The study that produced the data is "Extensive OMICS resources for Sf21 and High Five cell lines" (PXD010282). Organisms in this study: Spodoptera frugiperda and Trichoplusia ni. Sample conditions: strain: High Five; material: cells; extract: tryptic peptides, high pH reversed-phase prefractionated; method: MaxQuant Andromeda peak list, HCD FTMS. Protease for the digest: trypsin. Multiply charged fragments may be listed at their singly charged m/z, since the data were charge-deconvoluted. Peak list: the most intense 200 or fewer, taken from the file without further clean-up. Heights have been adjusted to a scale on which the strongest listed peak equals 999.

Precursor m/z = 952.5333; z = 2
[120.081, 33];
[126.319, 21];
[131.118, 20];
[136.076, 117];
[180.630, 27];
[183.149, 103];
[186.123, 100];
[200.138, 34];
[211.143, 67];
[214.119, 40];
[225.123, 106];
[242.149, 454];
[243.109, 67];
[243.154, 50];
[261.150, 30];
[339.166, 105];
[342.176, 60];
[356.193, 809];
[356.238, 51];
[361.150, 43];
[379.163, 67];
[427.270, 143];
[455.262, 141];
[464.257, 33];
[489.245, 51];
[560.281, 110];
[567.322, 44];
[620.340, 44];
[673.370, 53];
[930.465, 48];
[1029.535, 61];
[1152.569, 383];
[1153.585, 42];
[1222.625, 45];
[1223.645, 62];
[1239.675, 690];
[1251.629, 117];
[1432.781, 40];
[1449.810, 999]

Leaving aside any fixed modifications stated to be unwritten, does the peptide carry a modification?
Negative.

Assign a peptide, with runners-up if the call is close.
IQNVPIPIVQELANNNK (prob. 0.99)

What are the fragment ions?
y4 = 489.245; y5 = 560.281; y6 = 673.370; y8 = 930.465; y9 = 1029.535; y11 = 1239.675; y11(2+) = 620.340; y13 = 1449.810; b2 = 242.149; b3 = 356.193; b4 = 455.262; y13-17 = 1432.781; b2-17 = 225.123; b3-17 = 339.166; a4 = 427.270; PI-28 internal = 183.149; NV-28 internal = 186.123; PI internal = 211.143; NV internal = 214.119; QN internal = 243.109; QNV internal = 342.176; b2 isotope = 243.154

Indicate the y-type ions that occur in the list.
y4, y5, y6, y8, y9, y11 and y13.

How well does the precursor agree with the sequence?
Using the theoretical m/z of 952.5336, one obtains an error of -0.3 ppm.

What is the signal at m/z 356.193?
m/z 356.193, ion b3, the first 3 residues (IQN), charge 1+.

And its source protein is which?
Sodium-coupled neutral amino acid transporter 10 isoform X1 (LOC113497356, A0A7E5VX46, Trichoplusia ni), residues 794 to 810.